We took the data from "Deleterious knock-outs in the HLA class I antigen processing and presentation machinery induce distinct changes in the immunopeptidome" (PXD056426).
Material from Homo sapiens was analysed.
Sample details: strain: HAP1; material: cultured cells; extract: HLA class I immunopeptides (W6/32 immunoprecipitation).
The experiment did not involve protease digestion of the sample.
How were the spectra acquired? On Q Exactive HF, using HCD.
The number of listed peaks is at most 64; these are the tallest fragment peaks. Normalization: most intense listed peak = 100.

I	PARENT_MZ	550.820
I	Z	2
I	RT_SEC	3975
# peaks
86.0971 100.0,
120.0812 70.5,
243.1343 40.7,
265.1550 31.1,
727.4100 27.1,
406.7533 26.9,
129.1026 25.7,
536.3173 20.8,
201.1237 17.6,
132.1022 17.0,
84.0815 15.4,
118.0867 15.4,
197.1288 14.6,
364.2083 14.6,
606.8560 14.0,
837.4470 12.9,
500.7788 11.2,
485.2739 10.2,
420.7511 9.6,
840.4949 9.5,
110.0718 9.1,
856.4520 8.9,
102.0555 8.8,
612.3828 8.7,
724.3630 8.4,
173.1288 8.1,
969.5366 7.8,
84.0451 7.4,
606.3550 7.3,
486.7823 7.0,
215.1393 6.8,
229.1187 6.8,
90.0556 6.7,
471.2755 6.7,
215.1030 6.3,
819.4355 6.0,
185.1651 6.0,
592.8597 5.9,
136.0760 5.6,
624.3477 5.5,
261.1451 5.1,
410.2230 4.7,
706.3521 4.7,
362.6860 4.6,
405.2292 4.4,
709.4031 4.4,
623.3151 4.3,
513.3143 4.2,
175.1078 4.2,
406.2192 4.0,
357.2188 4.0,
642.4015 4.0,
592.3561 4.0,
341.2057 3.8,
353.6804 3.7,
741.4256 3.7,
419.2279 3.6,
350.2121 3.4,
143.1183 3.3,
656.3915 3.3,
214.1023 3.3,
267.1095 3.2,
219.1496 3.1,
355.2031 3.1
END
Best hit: TLRIQDIEL (less likely); alternatively REKVVDIEI (less likely); alternatively REKVVDIEL (less likely)
Measured neutral mass: 1099.625 Da
Identified fragments (best match): 84.0451 is immonium E-H2O; 86.0971 is immonium L/I; 102.0555 is immonium E; 132.1022 is y1; 197.1288 is b2-H2O; 215.1393 is b2; 243.1343 is y2-H2O; 261.1451 is y2; 355.2031 is b6-H2O++; 364.2083 is b6++; 420.7511 is b7++; 485.2739 is b8++; 612.3828 is b5; 709.4031 is b6-H2O; 727.4100 is b6; 840.4949 is b7; 969.5366 is b8